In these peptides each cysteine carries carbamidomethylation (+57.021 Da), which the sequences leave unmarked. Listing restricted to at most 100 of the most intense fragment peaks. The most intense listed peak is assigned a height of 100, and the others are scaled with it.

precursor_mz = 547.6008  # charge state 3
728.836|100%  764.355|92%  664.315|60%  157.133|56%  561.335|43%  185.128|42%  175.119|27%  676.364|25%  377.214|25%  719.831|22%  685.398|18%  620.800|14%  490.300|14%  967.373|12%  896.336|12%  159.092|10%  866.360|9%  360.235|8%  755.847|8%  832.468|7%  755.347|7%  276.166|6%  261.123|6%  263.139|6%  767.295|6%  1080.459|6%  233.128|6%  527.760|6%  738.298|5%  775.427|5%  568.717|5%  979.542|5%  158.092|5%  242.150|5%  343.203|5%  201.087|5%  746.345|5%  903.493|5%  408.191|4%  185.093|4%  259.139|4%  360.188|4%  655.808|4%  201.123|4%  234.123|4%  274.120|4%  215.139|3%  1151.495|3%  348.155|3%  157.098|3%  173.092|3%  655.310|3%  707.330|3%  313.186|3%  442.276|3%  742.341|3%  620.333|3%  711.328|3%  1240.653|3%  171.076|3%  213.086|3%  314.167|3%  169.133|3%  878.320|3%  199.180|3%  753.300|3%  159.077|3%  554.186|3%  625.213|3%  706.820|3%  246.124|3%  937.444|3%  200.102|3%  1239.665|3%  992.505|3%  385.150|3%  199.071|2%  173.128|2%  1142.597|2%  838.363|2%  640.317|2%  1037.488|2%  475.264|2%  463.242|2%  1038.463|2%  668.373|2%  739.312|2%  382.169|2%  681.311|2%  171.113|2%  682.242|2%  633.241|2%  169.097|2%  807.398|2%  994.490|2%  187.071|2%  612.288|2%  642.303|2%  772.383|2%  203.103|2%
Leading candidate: LAESWEQVDALTTR + a sodium ion in place of a proton (+21.982 Da) (site open) 90%
From protein: Oligopeptide/dipeptide ABC transporter, periplasmic substrate-binding protein (SPO3774, Q5LLZ1)
Position in protein: 73-86
Protein's organism: Ruegeria pomeroyi
Observed mass: 1639.781 Da
Annotated peaks: 728.836: y12^2+ | 764.355: y13^2+ | 664.315: y11^2+ | 157.133: a2 | 561.335: y5 | 185.128: b2 | 175.119: y1 | 676.364: y6 | 377.214: y3 | 719.831: y12-18^2+ | 620.800: y10^2+ | 490.300: y4 | 159.092: imm(W) | 866.360: b7 | 755.847: y13-17^2+ | 755.347: y13-18^2+ | 276.166: y2 | 1080.459: b9 | 527.760: y9^2+ | 775.427: y7 | 158.092: y1-17 | 201.087: int(AE) | 903.493: y8 | 185.093: int(TT-18) | 259.139: y2-17 | 360.188: y3-17 | 655.808: y11-17^2+ | 274.120: int(SW) | 215.139: int(LT) | 1151.495: b10 | 173.092: int(AE-28) | 655.310: y11-18^2+ | 314.167: b3 | 159.077: int(DA-28) | 554.186: int(ESWE[+21.9819]) | 246.124: int(SW-28) | 1037.488: y9-17 | 187.071: int(DA) | 612.288: y10-17^2+ | 203.103: int(TT)

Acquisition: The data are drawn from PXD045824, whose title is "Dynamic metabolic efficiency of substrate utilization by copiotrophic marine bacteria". Organisms in this study: Alteromonas macleodii and Ruegeria pomeroyi DSS-3. The proteins had been digested by trypsin. Data acquired on Orbitrap Fusion.